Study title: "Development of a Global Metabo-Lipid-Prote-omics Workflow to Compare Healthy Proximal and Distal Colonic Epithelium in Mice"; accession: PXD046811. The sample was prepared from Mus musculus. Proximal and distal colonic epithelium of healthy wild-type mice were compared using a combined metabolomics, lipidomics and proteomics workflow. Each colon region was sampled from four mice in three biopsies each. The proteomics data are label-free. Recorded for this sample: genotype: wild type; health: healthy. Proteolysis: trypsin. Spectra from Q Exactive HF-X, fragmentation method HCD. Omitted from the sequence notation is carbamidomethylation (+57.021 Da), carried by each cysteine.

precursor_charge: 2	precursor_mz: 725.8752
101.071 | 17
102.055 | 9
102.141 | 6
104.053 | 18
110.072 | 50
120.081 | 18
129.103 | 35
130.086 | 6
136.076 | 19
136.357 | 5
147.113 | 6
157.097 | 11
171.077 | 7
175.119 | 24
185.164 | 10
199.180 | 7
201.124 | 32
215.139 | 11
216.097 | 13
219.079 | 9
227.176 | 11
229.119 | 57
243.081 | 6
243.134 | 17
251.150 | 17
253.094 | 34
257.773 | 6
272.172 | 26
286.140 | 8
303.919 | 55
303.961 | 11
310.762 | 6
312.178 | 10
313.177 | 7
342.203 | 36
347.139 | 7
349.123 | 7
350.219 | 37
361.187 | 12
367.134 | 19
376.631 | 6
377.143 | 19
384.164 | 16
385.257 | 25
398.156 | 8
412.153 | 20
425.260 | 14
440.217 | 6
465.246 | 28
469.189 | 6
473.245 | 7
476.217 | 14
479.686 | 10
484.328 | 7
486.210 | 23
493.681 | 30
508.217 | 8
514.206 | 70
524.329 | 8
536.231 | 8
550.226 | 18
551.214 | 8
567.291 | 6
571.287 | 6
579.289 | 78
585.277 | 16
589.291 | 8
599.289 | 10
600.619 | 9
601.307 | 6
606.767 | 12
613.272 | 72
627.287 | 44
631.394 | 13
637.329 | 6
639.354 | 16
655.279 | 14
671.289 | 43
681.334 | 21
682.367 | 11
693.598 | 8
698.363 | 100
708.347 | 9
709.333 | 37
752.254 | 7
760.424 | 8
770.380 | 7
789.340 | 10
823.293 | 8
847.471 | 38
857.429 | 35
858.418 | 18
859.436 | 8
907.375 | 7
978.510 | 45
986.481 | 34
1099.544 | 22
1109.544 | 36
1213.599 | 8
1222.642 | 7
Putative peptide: DLLMMSEFVLPR (99%)
PTMs: none | Elemental formula: C65H107N15O18S2 | Monoisotopic mass: 1449.7360 Da | Share of listed intensity explained: 21% | Organism: Mus musculus
Interpreted peaks: [(102.055, "imm. E"), (104.053, "imm. M"), (120.081, "imm. F"), (175.119, "y1"), (201.124, "a2"), (229.119, "b2"), (272.172, "y2"), (342.203, "b3"), (385.257, "y3"), (473.245, "b4"), (484.328, "y4"), (631.394, "y5"), (847.471, "y7"), (978.510, "y8"), (1109.544, "y9"), (1222.642, "y10")]